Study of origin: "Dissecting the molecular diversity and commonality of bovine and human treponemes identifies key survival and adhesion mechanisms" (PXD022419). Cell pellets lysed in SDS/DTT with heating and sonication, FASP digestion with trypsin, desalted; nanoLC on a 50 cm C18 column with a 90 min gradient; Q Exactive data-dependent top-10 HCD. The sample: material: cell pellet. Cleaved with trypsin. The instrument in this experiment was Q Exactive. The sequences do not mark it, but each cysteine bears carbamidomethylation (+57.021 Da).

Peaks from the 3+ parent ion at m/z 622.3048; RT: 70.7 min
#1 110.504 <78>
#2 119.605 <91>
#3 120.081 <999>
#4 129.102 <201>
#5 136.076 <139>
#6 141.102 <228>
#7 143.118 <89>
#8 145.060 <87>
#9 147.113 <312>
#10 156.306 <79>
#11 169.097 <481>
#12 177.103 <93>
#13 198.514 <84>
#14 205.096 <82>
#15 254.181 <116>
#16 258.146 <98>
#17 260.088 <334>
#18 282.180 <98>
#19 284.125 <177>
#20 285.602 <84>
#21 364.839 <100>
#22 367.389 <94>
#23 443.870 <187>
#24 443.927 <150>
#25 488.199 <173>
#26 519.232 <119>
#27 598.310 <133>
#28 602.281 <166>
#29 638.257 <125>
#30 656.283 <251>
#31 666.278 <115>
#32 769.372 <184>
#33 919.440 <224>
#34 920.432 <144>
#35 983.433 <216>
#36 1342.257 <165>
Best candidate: SGDLDPAIIGFIM[Oxidation]NEEK - firm, 99%
Calculated monoisotopic mass: 1863.8924 Da
Mass error: +0.1 ppm
Explained intensity: 63%
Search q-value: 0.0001
From protein: Acetate kinase (ackA, A0A0B7H073)
Order taken from the database: S1-G2, L4-D5, P6-A7, I9-I12, M13-E16
Peak annotations:
- 147.113: y1
- 666.278: y5
- 145.060: b2
- 260.088: b3
- 488.199: b5
- 656.283: b7
- 769.372: b8
- 129.102: y1-H2O
- 258.146: y2-H2O
- 602.281: y5-CH4SO
- 141.102: internal PA-CO
- 169.097: internal PA
- 177.103: internal GF-CO
- 205.096: internal GF
- 282.180: internal PAI
- 284.125: internal DPA
- 120.081: immonium F